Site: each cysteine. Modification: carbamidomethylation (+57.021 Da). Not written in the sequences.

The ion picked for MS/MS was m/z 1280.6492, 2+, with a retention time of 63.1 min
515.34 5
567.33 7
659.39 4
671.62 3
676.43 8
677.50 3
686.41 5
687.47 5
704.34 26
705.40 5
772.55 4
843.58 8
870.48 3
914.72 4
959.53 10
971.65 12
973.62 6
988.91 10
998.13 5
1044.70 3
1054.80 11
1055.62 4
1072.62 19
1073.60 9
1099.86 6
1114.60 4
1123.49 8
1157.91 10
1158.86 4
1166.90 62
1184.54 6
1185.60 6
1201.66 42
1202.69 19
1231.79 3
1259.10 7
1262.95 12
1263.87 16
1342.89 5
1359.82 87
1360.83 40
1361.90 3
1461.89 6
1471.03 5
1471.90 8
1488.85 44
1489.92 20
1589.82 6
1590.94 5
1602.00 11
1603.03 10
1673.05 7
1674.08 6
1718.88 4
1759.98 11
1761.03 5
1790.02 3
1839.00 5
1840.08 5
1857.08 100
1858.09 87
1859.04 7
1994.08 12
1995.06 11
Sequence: VESHNHPSAIEPYQGAATGVGGIIR
How sure: very high
Theoretical neutral mass: 2559.2830 Da
Share of listed intensity explained: 87%
Cleavages seen: 17 of 24
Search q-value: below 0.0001
Taxon: Staphylococcus aureus
Measured neutral mass: 2559.284 Da
Order not shown by the fragments: V1-E2, T18-V20, G21-R25
Fragment annotation: {"1857.08": "y19", "1359.82": "y14", "1858.09": "y19 iso1", "1166.90": "y23^2+", "1488.85": "y15", "1201.66": "b11", "1360.83": "y14 iso1", "704.34": "b6", "1489.92": "y15 iso1", "1072.62": "b10", "1202.69": "b11 iso1", "1262.95": "y13", "971.65": "y11", "1994.08": "y20", "1054.80": "y21^2+", "1602.00": "y16", "1759.98": "y18", "1995.06": "y20 iso1", "959.53": "b9", "1157.91": "y23-H2O^2+", "1603.03": "y16 iso1", "1073.60": "b10 iso1", "676.43": "a6", "1123.49": "y22^2+", "843.58": "y9", "1471.90": "y15-NH3", "567.33": "b5", "1673.05": "y17", "1674.08": "y17 iso1", "1589.82": "b14", "1461.89": "b13", "1184.54": "b11-NH3", "1761.03": "y18 iso1", "1839.00": "y19-H2O", "686.41": "b6-H2O", "1590.94": "b14 iso1", "705.40": "b6 iso1", "515.34": "y5", "1342.89": "y14-NH3", "772.55": "y8", "914.72": "y10", "1044.70": "a10", "870.48": "b8-H2O"}

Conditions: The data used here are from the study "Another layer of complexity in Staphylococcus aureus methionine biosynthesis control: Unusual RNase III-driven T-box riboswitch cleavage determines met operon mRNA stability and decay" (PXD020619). Biological source: Staphylococcus aureus subsp. aureus str. Newman. Sample conditions: strain: Newman; material: cells; medium: chemically defined medium without methionine; treatment: methionine addition after methionine deprivation; dose: 10 mM methionine; time: 60 min after methionine addition; method: Orbitrap Elite, label-free. The digesting enzyme was trypsin. The peptide ions were fragmented by CID. Fragment tolerance: 0.5 m/z.